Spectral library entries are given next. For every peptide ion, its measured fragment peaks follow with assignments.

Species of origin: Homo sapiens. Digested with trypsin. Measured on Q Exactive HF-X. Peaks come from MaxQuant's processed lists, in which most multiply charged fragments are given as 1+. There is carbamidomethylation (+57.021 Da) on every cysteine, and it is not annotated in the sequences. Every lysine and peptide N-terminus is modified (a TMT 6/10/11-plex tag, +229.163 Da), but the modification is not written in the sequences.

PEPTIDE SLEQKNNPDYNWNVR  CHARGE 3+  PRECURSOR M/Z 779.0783
101.071 31 imm(Q)
110.072 78
112.087 34 imm(R-NH3)
136.076 50 imm(Y)
158.093 47 y1-NH3
158.130 31
159.092 120 imm(W)
165.070 32
173.150 64
175.119 328 y1
176.160 40
186.153 31
188.160 38
213.087 38
214.328 82
230.171 543 whole tag
274.188 39 y2
289.208 34 a1
301.131 34
317.203 136 b1
371.205 51 y3-NH3
388.230 36 y3
430.287 61 b2
531.335 41 a3
559.330 118 b3
574.310 33 y4
687.388 56 b4
688.350 42 y5
704.412 35
747.447 66
824.944 34
851.418 381 y6
1016.651 51 a5
1044.648 72 b5
1063.498 263 y8
1081.047 33
1081.541 63
1116.604 56
1130.693 30 a6
1158.692 126 b6
1178.547 36
1180.701 82
1208.695 41
1209.698 363
1227.707 44
1244.739 97 a7
1272.734 302 b7
1291.579 44 y10
1294.785 52
1322.783 219
1328.678 73
1393.821 178
1467.783 32 b9-NH3
1475.858 45
1484.814 354 b9
1649.842 34
1761.921 196 b11
1777.893 41
2107.044 41
2163.074 120
2178.093 204
2180.104 436
2318.200 211
2335.217 999 p
Confidence: 99%

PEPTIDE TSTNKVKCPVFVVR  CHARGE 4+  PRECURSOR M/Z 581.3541
102.055 19
110.072 79
120.081 45 imm(F)
136.076 33
155.126 30
156.124 27
158.093 31 y1-NH3
158.130 21
158.137 24
173.150 42
175.119 221 y1
176.160 32
186.153 31
188.160 28
201.088 19
230.171 414 whole tag
248.182 45
257.162 23 y2-NH3
331.219 27 b1
359.214 28
376.277 76
520.326 37 y4
545.279 72
546.383 21
603.405 22
623.342 27
716.448 41 y6
717.751 24
793.488 23
876.479 26 y7
990.601 27 b5
1004.580 24
1006.060 33
1006.593 22
1089.673 21 b6
1093.684 89
1162.199 557
1230.678 81
1446.929 55 b7
1578.963 46 a8
1587.977 72
1606.960 96 b8
1621.960 73
1647.972 23
1679.020 19
1743.097 244
1775.087 83 a10
1779.082 65
1803.083 153 b10
1893.100 32
1922.159 34 a11
1936.084 26
1939.111 22
1950.152 142 b11
1991.098 32
1993.194 26
1997.116 31
2009.128 106
2013.150 186
2050.225 44
2094.226 65
2123.260 23
2148.215 35
2166.251 999
Confidence: 99%

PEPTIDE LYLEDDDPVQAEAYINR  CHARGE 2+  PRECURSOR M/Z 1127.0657
101.071 37 imm(Q)
110.072 31
112.087 34 imm(R-NH3)
136.076 94 imm(Y)
158.093 38 y1-NH3
169.134 46 int. PV-CO
173.150 64
175.120 261 y1
175.157 29
176.160 45
186.154 42
188.160 49
197.129 29 int. PV
200.104 31 int. QA
201.088 32 int. AE
230.171 875 whole tag
248.182 34
249.161 45 int. YL-CO
255.110 27
272.125 25 int. AEA
272.136 118 y2-NH3
277.156 32 int. YL
289.163 56 y2
315.260 372 a1
325.188 119 int. PVQ
329.147 36 int. QAE
343.255 624 b1
385.221 28 y3-NH3
396.225 35 int. PVQA
402.247 48 y3
478.324 109 a2
506.319 425 b2
525.269 33 int. PVQAE
565.311 51 y4
591.409 53 a3
619.404 171 b3
636.349 210 y5
656.375 57
720.452 31 a4
748.447 117 b4
759.371 27
765.392 30 y6
836.429 61 y7
863.474 139 b5
965.491 25
978.502 148 b6
1075.520 39 b7-H2O
1093.529 443 b7
1143.586 74 y10-NH3
1160.610 999 y10
1190.587 115 b8
1275.636 119 y11
1289.651 91 b9
1390.662 75 y12
1417.707 24 b10
1488.748 27 b11
1505.690 47 y13
1634.732 41 y14
1747.819 46 y15
1911.884 52
2096.003 30
2098.008 58
2236.117 44
2253.131 318 p
Confidence: 99%